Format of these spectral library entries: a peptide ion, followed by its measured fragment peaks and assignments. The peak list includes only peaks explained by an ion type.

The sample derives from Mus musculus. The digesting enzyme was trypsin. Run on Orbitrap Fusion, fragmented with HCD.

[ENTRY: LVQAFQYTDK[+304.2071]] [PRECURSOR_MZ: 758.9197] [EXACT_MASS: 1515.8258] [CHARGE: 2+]
Product m/z|RelativeIntensity|annotation
101.071|0.333|Q immonium
120.081|0.302|F immonium
136.076|0.081|Y immonium
172.108|0.105|int(QA-CO)
185.165|0.369|a2
200.103|0.242|int(QA)
213.160|0.253|b2
219.113|0.122|int(AF)
228.135|0.147|int(VQ)
276.135|0.241|int(FQ)
299.173|0.166|int(VQA)
305.215|0.210|intact tag
341.220|0.578|b3
347.172|0.322|int(QAF)
412.258|0.260|b4
451.322|1.000|y1
566.349|0.486|y2
643.844|0.077|y8-H2O(2+)
667.397|0.900|y3
812.446|0.105|y4-H2O
830.460|0.913|y4
940.504|0.106|y5-H2O
941.498|0.213|y5-NH3
958.521|0.375|y5
1105.588|0.349|y6
1176.616|0.115|y7
END
Est. probability: 0.99

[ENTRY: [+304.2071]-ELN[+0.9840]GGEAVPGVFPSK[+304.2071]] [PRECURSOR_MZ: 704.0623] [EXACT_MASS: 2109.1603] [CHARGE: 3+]
Product m/z|RelativeIntensity|annotation
102.055|0.074|E immonium
120.081|0.108|F immonium
155.082|0.277|int(PG)
187.072|0.064|int(GE)
254.150|0.410|int(VPG)
305.215|0.144|intact tag
318.207|0.270|y3(2+)
391.741|0.069|y4(2+)
401.219|0.107|int(PGVF)
406.263|0.081|a1
434.259|0.153|b1
451.321|0.389|y1
518.314|0.076|y7(2+)
538.353|0.250|y2
547.343|0.201|b2
635.407|1.000|y3
662.370|0.200|b3
719.393|0.128|b4
776.414|0.168|b5
782.474|0.276|y4
877.462|0.048|a6
905.456|0.431|b6
948.499|0.061|a7
976.493|0.680|b7
1035.618|0.220|y7
1047.566|0.124|a8
1075.562|0.491|b8
END
Est. probability: 0.99

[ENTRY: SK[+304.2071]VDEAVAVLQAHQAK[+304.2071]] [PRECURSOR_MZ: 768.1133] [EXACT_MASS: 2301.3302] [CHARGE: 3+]
Product m/z|RelativeIntensity|annotation
102.055|0.106|E immonium
110.072|0.290|H immonium
305.215|0.272|intact tag
359.210|0.082|b4-NH3(2+)
394.240|0.090|y4(2+)
451.321|1.000|y1
467.762|0.183|b6(2+)
508.285|0.124|b7-H2O(2+)
508.780|0.100|b7-NH3(2+)
517.294|0.164|b7(2+)
520.347|0.105|b2
522.359|0.413|y2
552.815|0.117|b8(2+)
762.448|0.142|precursor-NH3(3+)
863.482|0.089|b5
934.530|0.097|b6
1033.577|0.162|b7
1099.654|0.104|y7
END
Est. probability: 0.99